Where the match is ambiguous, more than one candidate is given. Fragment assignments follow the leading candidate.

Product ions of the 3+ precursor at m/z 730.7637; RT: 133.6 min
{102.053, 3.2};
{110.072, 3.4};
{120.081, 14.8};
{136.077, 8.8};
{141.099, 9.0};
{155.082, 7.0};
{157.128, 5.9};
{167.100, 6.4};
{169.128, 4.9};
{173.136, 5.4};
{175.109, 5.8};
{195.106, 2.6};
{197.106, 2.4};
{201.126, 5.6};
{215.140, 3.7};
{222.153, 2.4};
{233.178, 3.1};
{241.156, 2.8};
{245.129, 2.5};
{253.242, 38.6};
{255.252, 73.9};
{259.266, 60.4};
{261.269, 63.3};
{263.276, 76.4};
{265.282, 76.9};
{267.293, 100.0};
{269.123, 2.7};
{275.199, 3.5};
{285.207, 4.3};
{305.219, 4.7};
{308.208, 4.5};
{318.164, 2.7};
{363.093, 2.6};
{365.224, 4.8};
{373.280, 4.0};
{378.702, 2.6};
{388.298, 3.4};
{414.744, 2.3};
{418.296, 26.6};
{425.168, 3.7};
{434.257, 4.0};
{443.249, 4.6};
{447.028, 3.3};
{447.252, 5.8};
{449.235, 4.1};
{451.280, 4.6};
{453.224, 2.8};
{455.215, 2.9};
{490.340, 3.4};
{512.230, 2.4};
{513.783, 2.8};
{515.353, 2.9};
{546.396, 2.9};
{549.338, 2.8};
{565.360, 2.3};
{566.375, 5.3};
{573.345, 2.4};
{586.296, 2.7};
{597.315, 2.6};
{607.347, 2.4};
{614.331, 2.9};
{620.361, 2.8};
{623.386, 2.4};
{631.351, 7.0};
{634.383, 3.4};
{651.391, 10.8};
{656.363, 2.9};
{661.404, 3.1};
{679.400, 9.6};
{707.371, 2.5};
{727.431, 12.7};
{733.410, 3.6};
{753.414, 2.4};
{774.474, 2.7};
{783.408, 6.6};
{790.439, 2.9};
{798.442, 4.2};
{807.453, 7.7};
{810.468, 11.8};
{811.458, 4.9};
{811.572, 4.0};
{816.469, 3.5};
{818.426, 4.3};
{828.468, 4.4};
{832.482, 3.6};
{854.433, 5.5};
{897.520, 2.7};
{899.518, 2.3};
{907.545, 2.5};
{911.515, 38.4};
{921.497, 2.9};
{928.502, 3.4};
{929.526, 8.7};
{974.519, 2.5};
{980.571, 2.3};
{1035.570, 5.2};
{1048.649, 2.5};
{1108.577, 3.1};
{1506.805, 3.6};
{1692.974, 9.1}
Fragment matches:
ion	m/z
y_2 +NK[TMTpro]	565.360
y_3 +N	679.400
y_4 +Q	807.453
y_6 +DL	1035.570
b_1 +[TMTpro]-L	418.296
b_2 +P	515.353
b_4 +PD	727.431
b_5 +T	828.468
b_6 +T	929.526
y_4-NH3	790.439
b_5-H2O	810.468
b_6-H2O	911.515
Sequence: [TMTpro]-LPPDTTLLDLQNNK[TMTpro]
Conf.: probable, 90%
Formula: C85[13C]14H166N20[15N]4O30
Measured neutral mass: 2189.269 Da
Order taken from the database: P3-D4, D9-L10, N13-K14

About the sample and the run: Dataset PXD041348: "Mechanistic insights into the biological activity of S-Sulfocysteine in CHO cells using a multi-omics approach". The material is from Cricetulus griseus. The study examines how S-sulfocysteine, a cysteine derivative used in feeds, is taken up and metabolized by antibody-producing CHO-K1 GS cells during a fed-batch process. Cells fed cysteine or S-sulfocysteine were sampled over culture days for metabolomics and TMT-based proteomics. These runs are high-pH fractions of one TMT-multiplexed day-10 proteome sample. Sample details: run type: fraction series; strain: CHO-K1 GS; material: cells; extract: tryptic peptides, high pH reversed-phase fraction; fraction: fraction 3. Cleavage enzyme: trypsin. The data come from timsTOF Pro.